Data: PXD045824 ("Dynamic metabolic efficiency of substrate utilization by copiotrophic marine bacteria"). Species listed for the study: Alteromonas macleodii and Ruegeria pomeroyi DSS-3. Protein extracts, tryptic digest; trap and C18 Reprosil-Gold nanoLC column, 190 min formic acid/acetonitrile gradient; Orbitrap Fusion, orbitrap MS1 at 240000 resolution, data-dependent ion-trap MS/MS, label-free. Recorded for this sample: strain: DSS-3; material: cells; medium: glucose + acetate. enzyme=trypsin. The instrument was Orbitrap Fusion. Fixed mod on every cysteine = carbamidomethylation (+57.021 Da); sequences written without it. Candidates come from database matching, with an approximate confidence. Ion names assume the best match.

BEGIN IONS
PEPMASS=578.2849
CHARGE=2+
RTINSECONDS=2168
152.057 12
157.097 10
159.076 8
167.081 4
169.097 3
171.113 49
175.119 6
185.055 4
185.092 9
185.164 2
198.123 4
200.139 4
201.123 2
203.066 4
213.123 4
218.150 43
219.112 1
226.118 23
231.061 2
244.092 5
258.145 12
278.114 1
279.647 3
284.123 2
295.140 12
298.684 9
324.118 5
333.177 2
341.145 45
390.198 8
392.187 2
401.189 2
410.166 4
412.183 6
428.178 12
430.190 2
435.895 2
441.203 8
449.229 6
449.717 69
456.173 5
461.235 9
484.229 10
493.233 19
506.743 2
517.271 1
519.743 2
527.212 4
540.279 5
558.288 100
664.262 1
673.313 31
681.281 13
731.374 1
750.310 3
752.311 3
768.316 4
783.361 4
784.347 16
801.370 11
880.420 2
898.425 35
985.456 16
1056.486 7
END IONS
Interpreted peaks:
y2: 218.150
y3: 333.177
y4: 390.198
y5: 461.235
y6: 558.288
y6²⁺: 279.647
y7: 673.313
y8: 801.370
y8²⁺: 401.189
y9: 898.425
y9²⁺: 449.717
y10: 985.456
y10²⁺: 493.233
y11: 1056.486
b2: 171.113
b3: 258.145
y2-H2O: 200.139
y2-NH3: 201.123
y6-H2O: 540.279
y8-H2O: 783.361
y8-NH3: 784.347
y8-H2O²⁺: 392.187
y9-H2O: 880.420
y9-NH3²⁺: 441.203
y10-H2O²⁺: 484.229
y11-H2O²⁺: 519.743
int. SP-CO: 157.097
int. AS: 159.076
int. SP-H2O: 167.081
int. PA: 169.097
int. SP: 185.092
int. PQ-CO: 198.123
int. PQ: 226.118
int. QD: 244.092
int. DPA: 284.123
int. PQD: 341.145
int. QDPA: 412.183
int. SPQD: 428.178
First choice: VASPQDPAGDAK
How sure: near certain
Close rivals: none
Modifications: none | Chemical formula: C48H78N14O19 | Calculated mass: 1154.5568 Da | Precursor error: -1.3 ppm | Bonds covered: 10 of 11 | Source protein: NDP-polyphosphate phosphotransferase 2 (ppk2, Q5LU04) | Precursor neutral mass: 1154.555 Da | Stretches of unproven order: A11-K12